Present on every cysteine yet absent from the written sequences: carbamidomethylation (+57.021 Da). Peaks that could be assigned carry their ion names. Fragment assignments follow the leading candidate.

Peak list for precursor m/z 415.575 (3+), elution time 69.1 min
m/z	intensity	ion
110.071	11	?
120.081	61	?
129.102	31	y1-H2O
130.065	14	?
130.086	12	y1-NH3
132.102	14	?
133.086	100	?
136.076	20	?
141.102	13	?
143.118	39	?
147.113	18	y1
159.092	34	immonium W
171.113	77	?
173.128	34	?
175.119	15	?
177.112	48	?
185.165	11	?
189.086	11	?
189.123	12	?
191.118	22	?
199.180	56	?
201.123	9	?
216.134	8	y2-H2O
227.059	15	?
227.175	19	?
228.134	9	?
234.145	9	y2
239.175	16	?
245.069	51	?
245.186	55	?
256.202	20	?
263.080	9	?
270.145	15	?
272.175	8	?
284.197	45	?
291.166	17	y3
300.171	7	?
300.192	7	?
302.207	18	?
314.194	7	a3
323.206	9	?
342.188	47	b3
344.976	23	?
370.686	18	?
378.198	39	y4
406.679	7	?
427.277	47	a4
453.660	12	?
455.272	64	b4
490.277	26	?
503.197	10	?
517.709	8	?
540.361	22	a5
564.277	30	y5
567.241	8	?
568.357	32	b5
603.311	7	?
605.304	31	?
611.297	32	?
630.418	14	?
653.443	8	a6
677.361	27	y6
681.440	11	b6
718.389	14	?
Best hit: RGQILLWSGSK
Assignment confidence: 0.99
PTMs: none
Elemental formula: C56H93N17O15
Share of listed intensity explained: 30%
Bonds covered: 8 of 10
Source protein: Rod cGMP-specific 3',5'-cyclic phosphodiesterase subunit alpha (PDE6A, P11541)
Protein positions: 237-247
Species: Bos taurus
Observed mass: 1243.703 Da

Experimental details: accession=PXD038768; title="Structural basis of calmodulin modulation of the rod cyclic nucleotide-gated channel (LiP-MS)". The specimen is from Bos taurus. Limited proteolysis coupled to mass spectrometry (LiP-MS) was used to map structural changes in the rod cyclic nucleotide-gated channel when it binds calmodulin, directly in native bovine rod outer segment membranes. Membrane suspensions were incubated with increasing amounts of calmodulin (0-3 ug) and briefly digested with proteinase K (LiP), or mock-treated with water as trypsin-only controls, in quadruplicates. Rod outer segments in LiP buffer, calmodulin titration, 5 min proteinase K or water, boiled, deoxycholate, TCEP/iodoacetamide, trypsin/Lys-C, C18 cleanup; Easy-nLC 1200 C18 120 min gradient, Orbitrap Exploris 480, 41-window DIA; pooled DDA for library. The sample: material: rod outer segment membranes. The proteins had been digested by trypsin. Instrument used: Orbitrap Exploris 480. Fragmentation used: HCD.